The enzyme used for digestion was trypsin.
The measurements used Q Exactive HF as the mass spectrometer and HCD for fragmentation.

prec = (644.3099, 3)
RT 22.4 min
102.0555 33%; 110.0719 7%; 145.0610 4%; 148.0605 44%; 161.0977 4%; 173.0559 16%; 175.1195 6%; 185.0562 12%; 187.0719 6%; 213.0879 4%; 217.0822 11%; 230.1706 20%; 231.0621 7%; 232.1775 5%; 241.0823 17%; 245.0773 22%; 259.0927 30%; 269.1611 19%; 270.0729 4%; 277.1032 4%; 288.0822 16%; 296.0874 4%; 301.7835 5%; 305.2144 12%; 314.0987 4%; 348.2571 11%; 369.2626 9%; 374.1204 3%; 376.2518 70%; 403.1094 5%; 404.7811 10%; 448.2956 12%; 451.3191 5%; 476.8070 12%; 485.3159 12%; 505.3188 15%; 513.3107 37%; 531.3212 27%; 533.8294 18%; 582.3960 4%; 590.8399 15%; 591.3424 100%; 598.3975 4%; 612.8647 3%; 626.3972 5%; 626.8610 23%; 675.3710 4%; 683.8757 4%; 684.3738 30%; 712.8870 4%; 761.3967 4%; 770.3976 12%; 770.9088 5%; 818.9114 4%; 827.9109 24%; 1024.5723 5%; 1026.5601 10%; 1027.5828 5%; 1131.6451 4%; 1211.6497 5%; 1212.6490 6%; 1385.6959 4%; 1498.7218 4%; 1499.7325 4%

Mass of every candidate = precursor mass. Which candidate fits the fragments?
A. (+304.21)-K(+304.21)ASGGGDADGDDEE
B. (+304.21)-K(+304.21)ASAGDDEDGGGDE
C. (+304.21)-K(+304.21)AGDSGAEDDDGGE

Option: A; peptide: (+304.21)-K(+304.21)ASGGGDADGDDEE.

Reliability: 99%
Labelled peaks: 102.06 immonium E, 145.06 int SG, 148.06 y1, 173.06 int GD, 187.07 int DA, 217.08 int DE-CO, 231.06 int DD, 245.08 int DE, 259.09 y2-H2O, 277.10 y2, 288.08 int DGD, 305.21 whole tag, 369.26 b1++, 374.12 y3-H2O, 403.11 int DGDD, 404.78 b2++, 448.30 b3++, 476.81 b4++, 505.32 b5++, 533.83 b6++, 591.34 b7++, 626.86 b8++, 675.37 b9-H2O++, 684.37 b9++, 712.89 b10++, 761.40 b11-H2O++, 770.40 b11++, 818.91 b12-H2O++, 827.91 b12++